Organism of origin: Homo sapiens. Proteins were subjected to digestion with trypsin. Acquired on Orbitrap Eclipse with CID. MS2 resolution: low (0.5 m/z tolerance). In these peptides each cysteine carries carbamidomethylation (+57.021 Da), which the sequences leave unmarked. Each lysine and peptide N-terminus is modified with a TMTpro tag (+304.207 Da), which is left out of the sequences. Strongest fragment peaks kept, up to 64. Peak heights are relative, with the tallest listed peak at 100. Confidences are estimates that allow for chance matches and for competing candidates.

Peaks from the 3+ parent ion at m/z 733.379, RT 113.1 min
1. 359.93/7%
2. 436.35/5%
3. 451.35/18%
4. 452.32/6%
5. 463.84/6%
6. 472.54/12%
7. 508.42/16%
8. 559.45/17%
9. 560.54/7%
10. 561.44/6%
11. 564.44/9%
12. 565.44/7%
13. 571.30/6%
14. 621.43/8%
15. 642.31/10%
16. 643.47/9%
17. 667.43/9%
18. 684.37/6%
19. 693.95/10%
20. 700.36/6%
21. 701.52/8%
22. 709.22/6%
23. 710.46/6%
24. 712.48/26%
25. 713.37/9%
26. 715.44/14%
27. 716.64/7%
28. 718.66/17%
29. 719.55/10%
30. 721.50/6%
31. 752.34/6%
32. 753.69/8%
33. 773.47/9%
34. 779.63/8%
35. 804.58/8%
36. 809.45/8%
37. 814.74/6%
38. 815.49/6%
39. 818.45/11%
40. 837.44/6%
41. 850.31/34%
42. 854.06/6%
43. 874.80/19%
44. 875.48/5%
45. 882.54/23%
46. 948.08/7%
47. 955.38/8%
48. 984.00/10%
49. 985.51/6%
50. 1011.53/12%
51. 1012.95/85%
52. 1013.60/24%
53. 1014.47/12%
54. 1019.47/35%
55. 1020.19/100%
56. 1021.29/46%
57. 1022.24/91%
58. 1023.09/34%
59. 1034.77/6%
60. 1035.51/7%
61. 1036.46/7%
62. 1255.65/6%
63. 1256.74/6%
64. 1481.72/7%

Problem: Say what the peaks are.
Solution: 571.30 [y5] | 642.31 [y6 +A] | 773.47 [y7 +M] | 472.54 [y8^2 +R(+14.02)] | 436.35 [b1 +M] | 564.44 [b3 +GA] | 621.43 [b4 +G] | 752.34 [b5 +M] | 809.45 [b6 +G] | 1013.60 [b8 +FG] | 1255.65 [b10 +LE] | 814.74 [b13^2 +R(+14.02)MA] | 850.31 [b14^2 +A] | 955.38 [b16^2 +PI] | 1012.95 [b17^2 +D] | 985.51 [a8] | 1014.47 [b8 M+1] | 1256.74 [b10 M+1]

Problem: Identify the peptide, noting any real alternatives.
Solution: MGAGMGFGLER(+14.02)MAAPIDR, probability 85%; none of these, probability 15%

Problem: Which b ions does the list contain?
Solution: b1, b3, b4, b5, b6, b8, b10, b13, b14, b16 and b17.

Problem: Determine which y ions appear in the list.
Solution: y5, y6, y7 and y8.